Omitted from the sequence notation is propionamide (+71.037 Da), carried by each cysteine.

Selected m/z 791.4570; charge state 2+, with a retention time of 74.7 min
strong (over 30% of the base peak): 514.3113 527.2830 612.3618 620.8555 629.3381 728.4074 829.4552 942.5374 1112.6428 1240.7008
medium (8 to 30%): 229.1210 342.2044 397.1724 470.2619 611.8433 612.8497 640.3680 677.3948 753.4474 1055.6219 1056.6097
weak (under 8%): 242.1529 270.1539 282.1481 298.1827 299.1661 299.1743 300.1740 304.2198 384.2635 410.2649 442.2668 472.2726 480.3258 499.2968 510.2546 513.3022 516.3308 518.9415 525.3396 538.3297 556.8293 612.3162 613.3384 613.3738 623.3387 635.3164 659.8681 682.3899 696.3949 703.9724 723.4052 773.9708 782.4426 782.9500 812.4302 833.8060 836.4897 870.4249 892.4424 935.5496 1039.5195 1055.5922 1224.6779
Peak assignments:
514.3113 → y4
629.3381 → y5
728.4074 → y6
829.4552 → y7
942.5374 → y8
1055.6219 → y9
1112.6428 → y10
556.8293 → y10 2+
1240.7008 → y11
620.8555 → y11 2+
677.3948 → y12 2+
229.1210 → b2
342.2044 → b3
470.2619 → b4
527.2830 → b5
640.3680 → b6
753.4474 → b7
612.3162 → y5-NH3
812.4302 → y7-NH3
510.2546 → b5-NH3
623.3387 → b6-NH3
836.4897 → b8-H2O
935.5496 → b9-H2O
442.2668 → a4
782.4426 → precursor-H2O 2+
242.1529 → int. IQ
299.1743 → int. IQG
782.9500 → precursor-H2O 2+ iso1
Best hit: DLIQGLLTVDPNKR
Conf.: very strong, 99%
PTMs: none | Chemical formula: C69H120N20O22 | Intensity explained: 76% | Bond coverage: 9 of 13 | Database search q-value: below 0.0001 | Taxon: Homo sapiens | Measured neutral mass: 1580.899 Da | Order not fixed by the main ion series: D1-L2, P11-R14

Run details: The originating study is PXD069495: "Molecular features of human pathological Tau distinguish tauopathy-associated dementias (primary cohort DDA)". The analysed material came from Homo sapiens. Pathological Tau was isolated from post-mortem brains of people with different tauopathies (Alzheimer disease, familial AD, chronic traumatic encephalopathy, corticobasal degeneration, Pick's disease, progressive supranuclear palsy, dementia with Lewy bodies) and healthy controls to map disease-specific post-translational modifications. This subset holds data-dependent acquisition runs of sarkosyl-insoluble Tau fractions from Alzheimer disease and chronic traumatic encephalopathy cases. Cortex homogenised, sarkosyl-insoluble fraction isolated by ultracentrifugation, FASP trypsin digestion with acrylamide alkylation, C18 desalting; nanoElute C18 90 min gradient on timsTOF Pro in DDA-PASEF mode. Recorded for this sample: material: cerebral cortex; clinical group: chronic traumatic encephalopathy; extract: sarkosyl-insoluble fraction. Proteins were subjected to digestion with trypsin. Note that the instrument was timsTOF Pro.